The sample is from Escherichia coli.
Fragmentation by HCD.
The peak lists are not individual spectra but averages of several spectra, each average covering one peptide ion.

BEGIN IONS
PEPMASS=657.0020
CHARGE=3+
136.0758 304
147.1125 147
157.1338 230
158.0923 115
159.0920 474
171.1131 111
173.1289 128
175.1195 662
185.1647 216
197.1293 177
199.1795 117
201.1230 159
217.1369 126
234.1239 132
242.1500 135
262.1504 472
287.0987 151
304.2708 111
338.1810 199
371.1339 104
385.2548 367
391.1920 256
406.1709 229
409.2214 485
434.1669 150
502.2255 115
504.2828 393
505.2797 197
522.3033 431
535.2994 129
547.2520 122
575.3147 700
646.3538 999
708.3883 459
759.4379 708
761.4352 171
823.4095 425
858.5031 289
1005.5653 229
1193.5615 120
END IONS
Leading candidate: GDN[+0.9840]FISSELFVLAALESR [high]
Formula: C88H137N21O30 | Calculated monoisotopic mass: 1967.9840 Da | Protein match: Chaperone protein ClpB (clpB, P63284) | Residues: 102-119 | Order taken from the database: G1-L9
Assigned peaks: y1-NH3 at 158.0923, int(IS-CO) at 173.1289, y1 at 175.1195, int(IS) at 201.1230, y2 at 262.1504, y3 at 391.1920, y4 at 504.2828, y4 isotope at 505.2797, y5 at 575.3147, y6 at 646.3538, y7 at 759.4379, y8 at 858.5031, y9 at 1005.5653